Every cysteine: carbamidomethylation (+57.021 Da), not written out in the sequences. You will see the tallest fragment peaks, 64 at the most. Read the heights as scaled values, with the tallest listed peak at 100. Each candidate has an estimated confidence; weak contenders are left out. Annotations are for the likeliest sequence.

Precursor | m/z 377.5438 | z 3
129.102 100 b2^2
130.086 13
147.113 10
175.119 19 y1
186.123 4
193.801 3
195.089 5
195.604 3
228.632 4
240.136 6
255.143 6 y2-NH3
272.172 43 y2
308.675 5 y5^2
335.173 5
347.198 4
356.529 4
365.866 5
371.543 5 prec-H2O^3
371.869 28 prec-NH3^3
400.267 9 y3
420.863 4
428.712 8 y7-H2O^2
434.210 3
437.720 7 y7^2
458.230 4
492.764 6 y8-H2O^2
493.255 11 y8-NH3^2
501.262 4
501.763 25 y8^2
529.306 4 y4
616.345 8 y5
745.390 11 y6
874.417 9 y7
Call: KKEESEKPR (near certain)
Error: +0.4 ppm
Explained intensity: 79%
Backbone bonds with an ion: 8 of 8
Observed mass: 1129.610 Da

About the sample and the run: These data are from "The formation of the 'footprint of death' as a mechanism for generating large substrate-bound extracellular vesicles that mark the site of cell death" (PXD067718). Material from Homo sapiens was analysed. Recorded for this sample: strain: A431; treatment: BH3-mimetic cocktail (ABT-737 plus S63845); dose: 2.5 µM ABT-737, 0.5 µM S63845. The digesting enzyme was trypsin. Instrument used: Orbitrap Eclipse. Fragmentation used: HCD.